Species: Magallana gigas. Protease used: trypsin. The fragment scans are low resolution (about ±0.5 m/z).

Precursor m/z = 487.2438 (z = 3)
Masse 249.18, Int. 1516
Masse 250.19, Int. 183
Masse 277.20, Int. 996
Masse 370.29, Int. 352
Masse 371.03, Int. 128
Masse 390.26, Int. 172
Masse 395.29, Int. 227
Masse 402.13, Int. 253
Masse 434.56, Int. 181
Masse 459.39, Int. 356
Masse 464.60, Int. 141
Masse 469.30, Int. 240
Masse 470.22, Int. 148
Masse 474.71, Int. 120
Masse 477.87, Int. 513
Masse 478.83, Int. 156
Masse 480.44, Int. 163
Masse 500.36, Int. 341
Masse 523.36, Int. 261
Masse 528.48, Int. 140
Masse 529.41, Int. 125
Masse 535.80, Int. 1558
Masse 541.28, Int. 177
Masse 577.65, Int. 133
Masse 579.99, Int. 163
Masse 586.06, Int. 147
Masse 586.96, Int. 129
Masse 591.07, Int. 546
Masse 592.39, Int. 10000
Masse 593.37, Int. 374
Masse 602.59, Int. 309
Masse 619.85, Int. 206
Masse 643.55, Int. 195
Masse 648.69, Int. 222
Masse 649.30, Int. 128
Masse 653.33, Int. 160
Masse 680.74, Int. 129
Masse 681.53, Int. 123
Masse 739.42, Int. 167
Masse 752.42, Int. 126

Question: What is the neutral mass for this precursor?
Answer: 1458.710 Da = 3 × (m/z − 1.00728).

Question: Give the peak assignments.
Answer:
mz,ion
500.36,y8++
535.80,y9++ +A
277.20,b2 +YI
523.36,y4-NH3
249.18,a2
592.39,b5 or y10++

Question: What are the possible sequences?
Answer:
  YIIAMVNDHMPR	99%

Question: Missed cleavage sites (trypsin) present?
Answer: No, none.